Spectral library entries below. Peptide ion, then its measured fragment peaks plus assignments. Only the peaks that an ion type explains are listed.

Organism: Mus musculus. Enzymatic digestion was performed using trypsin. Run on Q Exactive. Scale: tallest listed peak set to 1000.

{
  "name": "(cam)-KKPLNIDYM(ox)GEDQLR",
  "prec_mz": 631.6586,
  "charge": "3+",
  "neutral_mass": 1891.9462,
  "mz": [136.077,175.120,186.125,244.094,288.205,297.194,314.221,325.189,376.246,416.264,433.761,438.275,531.292,553.302,638.401,660.337,717.357,800.394,864.396,866.514,963.453,1027.458,1078.484,1142.488],
  "relInt": [152,182,513,29,38,41,69,121,50,183,119,46,221,151,44,51,1000,345,289,68,239,145,176,65],
  "assignment": ["Imm-Y","y1","b1","internal-DQ","y2","b2-NH3","b2","internal-PLN","b6 2+","y3","b7 2+","internal-PLNI","y4","internal-PLNID","b5","y5","y6","y7-CH4SO","y7","b7","y8-CH4SO","y8","y9-CH4SO","y9"]
}
Estimated confidence: strong
Close rivals: K(cam)KPLNIDYM(ox)GEDQLR (very weak)